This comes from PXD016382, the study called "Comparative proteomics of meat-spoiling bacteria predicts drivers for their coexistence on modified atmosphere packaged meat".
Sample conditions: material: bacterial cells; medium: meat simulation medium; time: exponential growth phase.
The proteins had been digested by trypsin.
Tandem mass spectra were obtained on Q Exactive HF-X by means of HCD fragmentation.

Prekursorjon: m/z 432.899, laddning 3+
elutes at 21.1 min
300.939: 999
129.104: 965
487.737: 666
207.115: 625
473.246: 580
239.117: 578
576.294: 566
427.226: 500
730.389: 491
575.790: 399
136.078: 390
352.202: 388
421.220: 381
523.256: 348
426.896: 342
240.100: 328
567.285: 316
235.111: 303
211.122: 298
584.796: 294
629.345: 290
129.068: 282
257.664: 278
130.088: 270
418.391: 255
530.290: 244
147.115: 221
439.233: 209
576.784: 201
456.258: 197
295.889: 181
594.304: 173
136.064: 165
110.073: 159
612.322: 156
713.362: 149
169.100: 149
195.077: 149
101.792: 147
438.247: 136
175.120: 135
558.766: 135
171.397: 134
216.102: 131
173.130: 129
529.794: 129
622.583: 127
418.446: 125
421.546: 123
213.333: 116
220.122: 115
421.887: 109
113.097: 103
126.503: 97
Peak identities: 129.10 is y1-H2O, 130.09 is y1-NH3, 147.12 is y1, 239.12 is b2-H2O, 240.10 is b2-NH3, 257.66 is y4++, 352.20 is b3-H2O, 421.22 is b4-H2O, 426.90 is precursor-H2O+++, 427.23 is precursor-NH3+++, 439.23 is b4, 567.29 is b5, 575.79 is b10++, 576.29 is y10-NH3++, 612.32 is y5-NH3, 629.35 is y5, 713.36 is y6-NH3, 730.39 is y6
ID: QQIS[-18.0106]QTDRPNK
Reliability: 60%